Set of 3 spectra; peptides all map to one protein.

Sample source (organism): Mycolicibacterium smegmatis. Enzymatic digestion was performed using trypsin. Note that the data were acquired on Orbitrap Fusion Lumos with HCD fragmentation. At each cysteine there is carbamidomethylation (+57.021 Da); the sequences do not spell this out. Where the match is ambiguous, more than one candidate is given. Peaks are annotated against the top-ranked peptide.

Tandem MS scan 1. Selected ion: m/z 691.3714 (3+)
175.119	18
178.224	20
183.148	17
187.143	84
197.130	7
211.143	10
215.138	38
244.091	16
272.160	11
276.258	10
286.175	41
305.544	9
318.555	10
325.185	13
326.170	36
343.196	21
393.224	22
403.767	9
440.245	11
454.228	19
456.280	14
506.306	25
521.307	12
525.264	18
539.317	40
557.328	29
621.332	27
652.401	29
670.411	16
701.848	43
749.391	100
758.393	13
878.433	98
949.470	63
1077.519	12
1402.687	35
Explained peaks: 749.391 is y7, 878.433 is y8, 187.143 is a2, 949.470 is y9, 701.848 is y13++, 286.175 is b3, 539.317 is b6-H2O, 215.138 is b2, 326.170 is int PLD, 1402.687 is y13, 557.328 is b6, 652.401 is b7-H2O, 621.332 is y5, 506.306 is y4, 393.224 is y3, 343.196 is int AVTA, 454.228 is int PLDQ, 525.264 is int PLDQA, 175.119 is y1, 183.148 is int LP-CO, 670.411 is b7, 244.091 is int DQ, 758.393 is y14++, 1077.519 is y10, 272.160 is int AVT, 211.143 is int LP, 197.130 is b2-H2O
Sequences that fit: {"TIAVTALPLDQAEGADIFAR": "99%"}

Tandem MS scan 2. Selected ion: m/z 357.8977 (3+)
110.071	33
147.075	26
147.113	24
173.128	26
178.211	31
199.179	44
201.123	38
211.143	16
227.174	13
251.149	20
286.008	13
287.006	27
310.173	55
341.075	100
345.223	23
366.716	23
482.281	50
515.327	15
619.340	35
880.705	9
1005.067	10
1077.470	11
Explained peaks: 310.173 is y5++, 482.281 is y4, 199.179 is a2, 619.340 is y5, 110.071 is imm H, 345.223 is y3, 366.716 is y6++, 251.149 is int LH, 227.174 is b2
Sequences that fit: {"LLLLHHIGR": "99%"}

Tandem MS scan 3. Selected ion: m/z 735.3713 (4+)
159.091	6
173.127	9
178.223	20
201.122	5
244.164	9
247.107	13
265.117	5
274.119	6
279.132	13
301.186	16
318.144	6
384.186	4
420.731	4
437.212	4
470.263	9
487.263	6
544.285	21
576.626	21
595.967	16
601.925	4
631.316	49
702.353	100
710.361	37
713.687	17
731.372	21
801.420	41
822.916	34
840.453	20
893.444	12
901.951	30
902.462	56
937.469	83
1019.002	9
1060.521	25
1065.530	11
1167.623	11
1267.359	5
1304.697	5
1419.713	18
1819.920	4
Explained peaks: 702.353 is y7, 937.469 is b17++, 902.462 is y9, 631.316 is y6, 801.420 is y8, 710.361 is b12++, 822.916 is b14++, 901.951 is b16++, 1060.521 is b19-H2O++, 544.285 is y5, 840.453 is b7, 1419.713 is b12, 301.186 is y3, 247.107 is int YT-H2O, 893.444 is b16-NH3++, 1065.530 is y10, 1167.623 is b10, 244.164 is y2, 173.127 is int TV-CO, 1019.002 is b18++, 470.263 is b8++, 159.091 is imm W, 487.263 is y4, 265.117 is int YT, 201.122 is int TV, 1304.697 is b11, 384.186 is int PQTG, 420.731 is b7++
Sequences that fit: {"NREVVLEVVEHDPQTGAYTVASGWGPK": "99%"}

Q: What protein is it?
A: Deazaflavin-dependent nitroreductase family protein (MSMEI_1937, I7FI08).

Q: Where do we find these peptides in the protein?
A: LLLLHHIGR (37-45), NREVVLEVVEHDPQTGAYTVASGWGPK (50-76), TIAVTALPLDQAEGADIFAR (97-116).

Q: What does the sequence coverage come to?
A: 35% of the protein: 56 of 162 residues.